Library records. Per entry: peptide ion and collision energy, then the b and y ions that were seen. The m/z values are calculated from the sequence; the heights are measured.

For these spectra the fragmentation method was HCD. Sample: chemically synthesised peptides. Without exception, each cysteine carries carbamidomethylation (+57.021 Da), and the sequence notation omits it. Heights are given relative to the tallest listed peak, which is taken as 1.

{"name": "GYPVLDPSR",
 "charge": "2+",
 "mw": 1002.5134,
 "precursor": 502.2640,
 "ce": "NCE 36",
 "mz_values": [175.119,221.092,318.145,359.204,392.222,474.231,587.315,686.383,783.436],
 "intensity_values": [0.130,0.020,0.020,1.000,0.100,0.110,0.500,0.240,0.220],
 "ann": ["y1","b2","b3","y3","y7++","y4","y5","y6","y7"]}

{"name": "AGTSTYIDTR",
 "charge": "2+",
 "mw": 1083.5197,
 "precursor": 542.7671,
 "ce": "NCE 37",
 "mz_values": [129.066,175.119,230.114,276.167,334.174,391.194,504.278,581.257,667.341,768.389,855.421,956.468,1013.490],
 "intensity_values": [0.050,0.090,0.070,1.000,0.010,0.130,0.190,0.020,0.300,0.260,0.200,0.030,0.030],
 "ann": ["b2","y1","b3","y2","y5++","y3","y4","b6","y5","y6","y7","y8","y9"]}

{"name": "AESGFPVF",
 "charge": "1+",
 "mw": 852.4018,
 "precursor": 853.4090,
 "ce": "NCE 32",
 "mz_values": [166.086,201.087,265.155,288.119,345.140,362.207,492.209,509.276,589.262,688.330],
 "intensity_values": [0.030,0.090,0.120,0.030,0.080,1.000,0.090,0.060,0.030,0.030],
 "ann": ["y1","b2","y2","b3","b4","y3","b5","y4","b6","b7"]}

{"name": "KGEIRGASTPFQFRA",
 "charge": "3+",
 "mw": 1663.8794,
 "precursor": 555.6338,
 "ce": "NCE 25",
 "mz_values": [383.206,393.224,433.730,450.749,499.275,521.283,572.809,668.352,675.867,740.389,765.404,768.900,900.490],
 "intensity_values": [0.571,0.036,0.071,0.286,0.036,0.143,0.071,0.107,0.107,0.071,0.322,1.000,0.071],
 "ann": ["y6++","y3","y7++","b9++","b10++","y4","b11++","y5","y12++","y13++","y6","y14++","b9"]}

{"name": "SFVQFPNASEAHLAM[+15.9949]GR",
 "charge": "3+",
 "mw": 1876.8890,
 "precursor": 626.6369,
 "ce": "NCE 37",
 "mz_values": [175.119,232.140,235.108,334.176,350.682,379.176,450.213,462.235,494.237,529.756,563.297,586.777,609.303,635.304,700.356,708.838,771.393,820.399,891.436,900.436,987.468,1058.505,1172.548,1269.600],
 "intensity_values": [0.066,0.082,1.000,0.164,0.066,0.066,0.213,0.066,0.066,0.098,0.180,0.131,0.049,0.475,0.229,0.082,0.148,0.049,0.033,0.082,0.148,0.098,0.066,0.098],
 "ann": ["y1","y2","b2","b3","y6++","y3","y4","b4","y9++","y10++","y5","y11++","b5","y12++","y6","y13++","y7","b7","b8","y8","y9","y10","y11","y12"]}

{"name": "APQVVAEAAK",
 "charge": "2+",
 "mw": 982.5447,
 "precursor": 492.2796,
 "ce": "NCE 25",
 "mz_values": [147.113,169.097,218.150,289.187,294.671,297.156,396.224,408.235,418.230,456.761,489.267,495.293,566.330,588.335,687.404,695.372,766.409,815.462,912.515],
 "intensity_values": [0.020,0.110,0.020,0.040,0.020,0.060,0.090,0.060,0.030,1.000,0.130,0.040,0.010,0.220,0.210,0.010,0.010,0.200,0.010],
 "ann": ["y1","b2","y2","y3","y6++","b3","b4","y8++","y4","y9++","y5","b5","b6","y6","y7","b7","b8","y8","y9"]}

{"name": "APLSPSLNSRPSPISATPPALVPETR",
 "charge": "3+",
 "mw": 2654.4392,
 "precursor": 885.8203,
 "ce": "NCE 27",
 "mz_values": [169.097,276.167,282.181,369.213,490.282,502.262,709.394,788.428,838.952,882.504,979.557,995.539,1080.605,1144.124,1187.640,1244.182,1676.897],
 "intensity_values": [0.177,0.059,0.118,0.294,1.000,0.118,0.059,0.118,0.471,0.177,0.588,0.059,0.118,1.000,0.353,0.177,0.177],
 "ann": ["b2","y2","b3","b4","y9++","y4","b14++","b16++","b17++","y8","y9","y19++","y10","y22++","y23++","y24++","b17"]}

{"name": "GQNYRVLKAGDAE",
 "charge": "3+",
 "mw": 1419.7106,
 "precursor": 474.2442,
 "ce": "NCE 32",
 "mz_values": [148.060,186.087,219.098,300.130,310.151,334.124,391.146,462.183,479.769,480.275,515.793,544.304,561.301,590.278,601.817,618.323,637.336,703.362,718.363,802.430,831.447,959.542],
 "intensity_values": [0.890,0.510,0.210,0.040,0.030,0.020,0.020,0.050,0.070,0.030,0.040,0.070,0.210,0.120,0.090,1.000,0.020,0.050,0.040,0.020,0.120,0.020],
 "ann": ["y1","b2","y2","b3","b5++","y3","y4","y5","y9++","b8++","b9++","b10++","y10++","y6","b11++","y11++","b12++","y7","b6","y8","b7","b8"]}

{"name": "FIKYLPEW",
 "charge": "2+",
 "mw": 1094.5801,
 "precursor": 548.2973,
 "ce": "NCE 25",
 "mz_values": [205.097,261.160,334.140,381.731,389.255,431.193,446.252,552.318,665.402,762.455,835.435,891.497,948.519],
 "intensity_values": [1.000,0.110,0.060,0.050,0.040,0.570,0.050,0.140,0.620,0.070,0.480,0.700,0.070],
 "ann": ["y1","b2","y2","b6++","b3","y3","b7++","b4","b5","b6","y6","b7","y7"]}

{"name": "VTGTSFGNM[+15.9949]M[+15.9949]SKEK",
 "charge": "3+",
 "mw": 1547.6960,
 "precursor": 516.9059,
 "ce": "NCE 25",
 "mz_values": [201.123,478.712,552.247,595.763,646.286,674.797,725.321,956.418],
 "intensity_values": [0.190,0.020,0.040,0.090,0.060,1.000,0.640,0.020],
 "ann": ["b2","y8++","y9++","y10++","y11++","y12++","y13++","y8"]}

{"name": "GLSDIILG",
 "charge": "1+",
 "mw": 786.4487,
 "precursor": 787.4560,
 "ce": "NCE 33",
 "mz_values": [171.113,189.123,258.145,302.207,373.172,486.256,599.340,712.424],
 "intensity_values": [0.210,0.040,0.080,0.030,0.860,1.000,0.330,0.030],
 "ann": ["b2","y2","b3","y3","b4","b5","b6","b7"]}

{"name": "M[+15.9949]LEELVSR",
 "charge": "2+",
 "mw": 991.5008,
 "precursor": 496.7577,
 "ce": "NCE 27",
 "mz_values": [175.119,261.127,262.151,361.219,390.169,474.303,519.212,603.346,632.296,731.364,732.389,845.473],
 "intensity_values": [0.050,0.370,0.240,0.270,0.220,0.260,0.070,0.490,0.040,0.020,1.000,0.170],
 "ann": ["y1","b2","y2","y3","b3","y4","b4","y5","b5","b6","y6","y7"]}